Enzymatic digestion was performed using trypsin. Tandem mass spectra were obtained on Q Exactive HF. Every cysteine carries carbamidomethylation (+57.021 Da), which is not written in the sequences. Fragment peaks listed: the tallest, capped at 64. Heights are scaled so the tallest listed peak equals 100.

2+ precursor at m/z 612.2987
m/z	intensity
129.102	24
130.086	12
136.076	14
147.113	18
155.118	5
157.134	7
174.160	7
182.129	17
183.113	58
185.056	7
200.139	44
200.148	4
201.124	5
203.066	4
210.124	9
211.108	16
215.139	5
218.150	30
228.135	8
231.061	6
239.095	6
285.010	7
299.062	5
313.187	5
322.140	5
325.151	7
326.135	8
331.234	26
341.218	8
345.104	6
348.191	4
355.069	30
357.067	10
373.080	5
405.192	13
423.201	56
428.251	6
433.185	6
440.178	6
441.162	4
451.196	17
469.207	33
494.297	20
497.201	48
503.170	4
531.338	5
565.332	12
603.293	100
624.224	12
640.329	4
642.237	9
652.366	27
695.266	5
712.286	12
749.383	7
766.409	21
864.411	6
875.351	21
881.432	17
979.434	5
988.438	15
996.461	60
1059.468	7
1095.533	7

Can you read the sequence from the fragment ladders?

Precursor m/z = 612.2987, charge = 2+, neutral mass = 1222.583 Da.

The y ions, taken from the C-terminus, build up from water plus a proton (19.018):
y1 147.113: +128.095 = K
y2 218.150: +71.037 = A
y3 331.234: +113.084 = L/I
y4 494.297: +163.063 = Y
y5 565.332: +71.035 = A
y6 652.366: +87.034 = S
y7 766.409: +114.043 = N
y8 881.432: +115.023 = D
y9 996.461: +115.029 = D
y10 1095.533: +99.072 = V
From the final y ion to the whole peptide (MH+): 128.06 = Q

The matched sequence, QVDDNSAYLAK, has a theoretical mass of 1222.583 Da. These steps cannot tell L from I.

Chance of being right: 0.99
Matched peaks: 147.113 -> y(1), 218.150 -> y(2), 331.234 -> y(3), 494.297 -> y(4), 565.332 -> y(5), 652.366 -> y(6), 766.409 -> y(7), 881.432 -> y(8), 996.461 -> y(9), 1095.533 -> y(10), 228.135 -> b(2), 129.102 -> y(1)-H2O, 130.086 -> y(1)-NH3, 201.124 -> y(2)-NH3, 749.383 -> y(7)-NH3, 864.411 -> y(8)-NH3, 979.434 -> y(9)-NH3, 210.124 -> b(2)-H2O, 211.108 -> b(2)-NH3, 325.151 -> b(3)-H2O, 326.135 -> b(3)-NH3, 440.178 -> b(4)-H2O, 441.162 -> b(4)-NH3, 642.237 -> b(6)-NH3, 712.286 -> b(7)-H2O, 875.351 -> b(8)-H2O, 988.438 -> b(9)-H2O, 1059.468 -> b(10)-H2O, 200.139 -> a(2), 603.293 -> parent-H2O++, 203.066 -> internal DD-CO, 231.061 -> internal DD, 322.140 -> internal SAY, 345.104 -> internal DDN, 348.191 -> internal AYL, 136.076 -> imm Y